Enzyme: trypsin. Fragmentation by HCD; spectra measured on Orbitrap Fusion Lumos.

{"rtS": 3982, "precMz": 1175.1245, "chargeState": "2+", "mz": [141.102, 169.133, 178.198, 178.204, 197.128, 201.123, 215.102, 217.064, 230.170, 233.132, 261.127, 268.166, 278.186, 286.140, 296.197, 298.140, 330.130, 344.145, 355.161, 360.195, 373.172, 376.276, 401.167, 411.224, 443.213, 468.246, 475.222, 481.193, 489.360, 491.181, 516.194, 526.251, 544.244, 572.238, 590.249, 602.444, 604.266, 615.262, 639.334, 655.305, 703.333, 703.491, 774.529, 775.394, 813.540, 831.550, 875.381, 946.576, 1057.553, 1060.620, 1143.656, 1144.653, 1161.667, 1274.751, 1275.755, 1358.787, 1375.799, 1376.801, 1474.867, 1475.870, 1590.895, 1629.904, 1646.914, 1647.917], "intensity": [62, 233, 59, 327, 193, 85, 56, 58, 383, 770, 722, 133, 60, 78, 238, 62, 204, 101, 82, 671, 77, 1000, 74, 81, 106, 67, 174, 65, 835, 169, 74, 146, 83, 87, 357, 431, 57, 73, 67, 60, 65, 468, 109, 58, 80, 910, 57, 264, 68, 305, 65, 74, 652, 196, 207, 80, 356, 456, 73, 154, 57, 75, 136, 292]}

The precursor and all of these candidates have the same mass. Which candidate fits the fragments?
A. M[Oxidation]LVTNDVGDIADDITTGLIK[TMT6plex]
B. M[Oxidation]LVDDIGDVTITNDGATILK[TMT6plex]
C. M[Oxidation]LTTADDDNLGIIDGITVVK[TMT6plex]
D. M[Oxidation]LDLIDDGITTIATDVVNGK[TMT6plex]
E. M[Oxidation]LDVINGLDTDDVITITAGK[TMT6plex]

The peptide is M[Oxidation]LVDDIGDVTITNDGATILK[TMT6plex] (B).

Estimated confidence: 0.99
Peak labels: 197.128 (b2-CH4SO), 201.123 (VT internal), 215.102 (VD internal), 230.170 (cleaved tag), 233.132 (a2), 261.127 (b2), 286.140 (DIG internal), 296.197 (b3-CH4SO), 330.130 (VDD internal), 344.145 (DDI internal), 360.195 (b3), 373.172 (GDVT internal), 376.276 (y1), 401.167 (DDIG internal), 411.224 (b4-CH4SO), 443.213 (LVDD internal), 475.222 (b4), 489.360 (y2), 526.251 (b5-CH4SO), 572.238 (b5-H2O), 590.249 (b5), 602.444 (y3), 639.334 (b6-CH4SO), 703.333 (b6), 703.491 (y4), 774.529 (y5), 813.540 (y6-H2O), 831.550 (y6), 875.381 (b8), 946.576 (y7), 1060.620 (y8), 1143.656 (y9-H2O), 1144.653 (y9-H2O M+1), 1161.667 (y9), 1274.751 (y10), 1275.755 (y10 M+1), 1375.799 (y11), 1376.801 (y11 M+1), 1474.867 (y12), 1646.914 (y14)